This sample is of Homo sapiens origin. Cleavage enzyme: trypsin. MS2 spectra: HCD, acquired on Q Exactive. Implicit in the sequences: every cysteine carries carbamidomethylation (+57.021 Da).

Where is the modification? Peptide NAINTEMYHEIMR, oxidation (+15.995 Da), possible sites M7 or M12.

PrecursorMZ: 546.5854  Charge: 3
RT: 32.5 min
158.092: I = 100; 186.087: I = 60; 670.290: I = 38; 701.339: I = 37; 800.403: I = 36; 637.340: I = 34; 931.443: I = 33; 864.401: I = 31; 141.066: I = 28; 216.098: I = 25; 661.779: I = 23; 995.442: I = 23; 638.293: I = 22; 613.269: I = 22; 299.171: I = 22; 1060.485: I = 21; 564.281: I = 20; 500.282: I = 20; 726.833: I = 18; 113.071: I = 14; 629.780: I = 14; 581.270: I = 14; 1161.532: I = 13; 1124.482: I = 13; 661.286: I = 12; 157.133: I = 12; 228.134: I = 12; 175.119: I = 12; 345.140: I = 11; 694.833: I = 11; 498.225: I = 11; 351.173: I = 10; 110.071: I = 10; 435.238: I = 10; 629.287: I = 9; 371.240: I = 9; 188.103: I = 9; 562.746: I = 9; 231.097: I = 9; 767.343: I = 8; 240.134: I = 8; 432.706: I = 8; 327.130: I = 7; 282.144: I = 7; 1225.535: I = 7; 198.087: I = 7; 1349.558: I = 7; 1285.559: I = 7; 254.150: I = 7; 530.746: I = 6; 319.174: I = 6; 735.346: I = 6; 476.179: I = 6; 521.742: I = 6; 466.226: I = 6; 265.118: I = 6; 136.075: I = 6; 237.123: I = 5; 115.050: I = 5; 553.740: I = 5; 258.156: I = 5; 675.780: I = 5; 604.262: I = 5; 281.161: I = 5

Compatible with y4 at 564.281, y5 at 701.339 and y6 at 864.401: M12. Not compatible: M7. Site = M12; peptide = NAINTEMYHEIM[Oxidation]R.

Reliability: 0.99
Peak annotations:
158.092	a2
186.087	b2
670.290	y10^2
701.339	y5
800.403	y6-CH4SO
637.340	y5-CH4SO
931.443	y7-CH4SO
864.401	y6
216.098	internal NT
661.779	y10-NH3^2
995.442	y7
638.293	y10-CH4SO^2
613.269	y9^2
299.171	b3
1060.485	y8-CH4SO
564.281	y4
500.282	y4-CH4SO
726.833	y11^2
581.270	y9-CH4SO^2
1161.532	y9-CH4SO
1124.482	y8
661.286	y10-H2O^2
228.134	internal IN
175.119	y1
345.140	internal NTE
694.833	y11-CH4SO^2
498.225	y7^2
351.173	y5^2
110.071	imm(H)
435.238	y3
371.240	y3-CH4SO
188.103	internal NT-CO
562.746	y8^2
231.097	internal TE
432.706	y6^2
327.130	internal NTE-H2O
282.144	b3-NH3
1225.535	y9
198.087	internal NT-H2O
530.746	y8-CH4SO^2
319.174	y5-CH4SO^2
476.179	internal NTEM
466.226	y7-CH4SO^2
136.075	imm(Y)
553.740	y8-H2O^2
258.156	y2-CH4SO
604.262	y9-H2O^2
281.161	b3-H2O